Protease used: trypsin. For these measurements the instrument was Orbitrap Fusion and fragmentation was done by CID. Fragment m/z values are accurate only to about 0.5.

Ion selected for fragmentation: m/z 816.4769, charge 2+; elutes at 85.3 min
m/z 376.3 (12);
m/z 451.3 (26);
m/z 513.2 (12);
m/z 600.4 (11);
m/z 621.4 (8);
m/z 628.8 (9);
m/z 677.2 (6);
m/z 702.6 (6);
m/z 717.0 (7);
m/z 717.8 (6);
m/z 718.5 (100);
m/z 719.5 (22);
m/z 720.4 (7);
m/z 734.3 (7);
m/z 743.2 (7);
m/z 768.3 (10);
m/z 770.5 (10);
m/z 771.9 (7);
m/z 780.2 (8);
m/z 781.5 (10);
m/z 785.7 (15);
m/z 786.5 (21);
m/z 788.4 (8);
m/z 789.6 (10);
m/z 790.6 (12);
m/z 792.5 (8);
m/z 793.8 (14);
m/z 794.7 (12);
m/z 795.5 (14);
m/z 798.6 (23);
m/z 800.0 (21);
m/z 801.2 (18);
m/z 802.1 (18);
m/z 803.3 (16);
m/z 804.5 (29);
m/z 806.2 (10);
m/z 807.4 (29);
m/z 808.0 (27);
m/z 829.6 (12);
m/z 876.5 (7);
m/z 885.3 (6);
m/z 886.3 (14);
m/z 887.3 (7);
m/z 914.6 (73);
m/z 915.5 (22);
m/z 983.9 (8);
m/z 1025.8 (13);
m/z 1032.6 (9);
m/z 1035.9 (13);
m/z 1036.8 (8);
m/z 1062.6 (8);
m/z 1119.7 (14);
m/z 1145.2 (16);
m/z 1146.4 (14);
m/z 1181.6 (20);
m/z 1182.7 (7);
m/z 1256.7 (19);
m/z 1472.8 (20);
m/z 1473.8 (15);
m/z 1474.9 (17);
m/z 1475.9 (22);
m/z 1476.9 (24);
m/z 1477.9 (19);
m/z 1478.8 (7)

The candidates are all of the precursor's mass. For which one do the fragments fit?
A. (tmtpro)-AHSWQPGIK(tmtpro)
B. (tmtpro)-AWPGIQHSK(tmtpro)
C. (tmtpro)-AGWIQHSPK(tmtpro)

Answer: A

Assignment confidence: 99%
Peak labels:
y4	718.5
b5	914.6
precursor-18^2+	807.4
y1	451.3
y4 isotope	719.5
b5 isotope	915.5
b4	786.5
b8	1181.6
y8	1256.7
y7	1119.7
b1	376.3
b2	513.2
y5-17	829.6
b3	600.4
y8^2+	628.8
y6	1032.6
y3	621.4
b8 isotope	1182.7